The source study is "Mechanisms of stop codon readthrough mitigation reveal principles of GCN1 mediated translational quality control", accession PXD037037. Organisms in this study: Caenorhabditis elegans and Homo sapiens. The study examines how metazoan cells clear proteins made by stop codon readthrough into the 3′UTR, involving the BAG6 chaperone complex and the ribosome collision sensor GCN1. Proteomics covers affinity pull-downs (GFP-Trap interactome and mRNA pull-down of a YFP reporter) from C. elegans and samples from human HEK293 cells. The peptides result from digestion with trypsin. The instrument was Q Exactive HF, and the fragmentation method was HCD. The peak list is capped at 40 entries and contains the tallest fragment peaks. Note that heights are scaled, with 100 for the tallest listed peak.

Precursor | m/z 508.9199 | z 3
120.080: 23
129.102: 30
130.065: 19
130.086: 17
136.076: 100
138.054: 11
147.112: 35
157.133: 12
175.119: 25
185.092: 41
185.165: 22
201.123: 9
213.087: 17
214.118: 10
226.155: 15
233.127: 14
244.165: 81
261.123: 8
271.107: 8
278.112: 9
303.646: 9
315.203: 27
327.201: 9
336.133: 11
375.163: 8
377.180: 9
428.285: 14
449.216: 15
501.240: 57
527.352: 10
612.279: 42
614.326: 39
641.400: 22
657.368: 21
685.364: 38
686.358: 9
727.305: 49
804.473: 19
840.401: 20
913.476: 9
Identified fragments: no assignments
Best match: no confident match
Neutral mass: 1523.738 Da